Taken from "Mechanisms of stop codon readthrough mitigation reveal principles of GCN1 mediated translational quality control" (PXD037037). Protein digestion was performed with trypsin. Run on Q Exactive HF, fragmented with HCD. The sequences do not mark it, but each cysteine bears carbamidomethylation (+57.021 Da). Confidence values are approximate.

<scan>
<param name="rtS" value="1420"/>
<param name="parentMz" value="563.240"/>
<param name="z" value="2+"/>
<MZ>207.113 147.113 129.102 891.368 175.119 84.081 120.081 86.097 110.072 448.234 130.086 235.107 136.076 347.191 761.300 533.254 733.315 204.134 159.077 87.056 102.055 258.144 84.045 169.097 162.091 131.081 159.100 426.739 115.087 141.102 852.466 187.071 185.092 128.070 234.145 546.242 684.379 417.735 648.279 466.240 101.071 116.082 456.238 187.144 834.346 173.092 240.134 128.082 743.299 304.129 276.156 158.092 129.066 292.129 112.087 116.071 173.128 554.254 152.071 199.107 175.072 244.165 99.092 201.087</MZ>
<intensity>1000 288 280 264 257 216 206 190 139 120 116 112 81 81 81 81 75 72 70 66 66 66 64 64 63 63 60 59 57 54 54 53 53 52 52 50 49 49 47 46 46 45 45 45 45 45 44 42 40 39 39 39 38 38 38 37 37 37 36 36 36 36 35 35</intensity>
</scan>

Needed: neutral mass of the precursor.
Subtract 1.00728 from the m/z and multiply the result by 2: 1124.465 Da.

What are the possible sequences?
SFGGEDGEAEK
Confidence: very high

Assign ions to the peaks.
ion	m/z
immonium E-H2O	84.045
immonium K-NH3	84.081
immonium E	102.055
immonium F	120.081
y1-H2O	129.102
y1-NH3	130.086
y1	147.113
int GE-CO	159.077
int EA-CO	173.092
int GE	187.071
int EA	201.087
a2	207.113
b2	235.107
y2-H2O	258.144
y2	276.156
b3	292.129
y3	347.191
y5	533.254
y6	648.279
y8	834.346
y9	891.368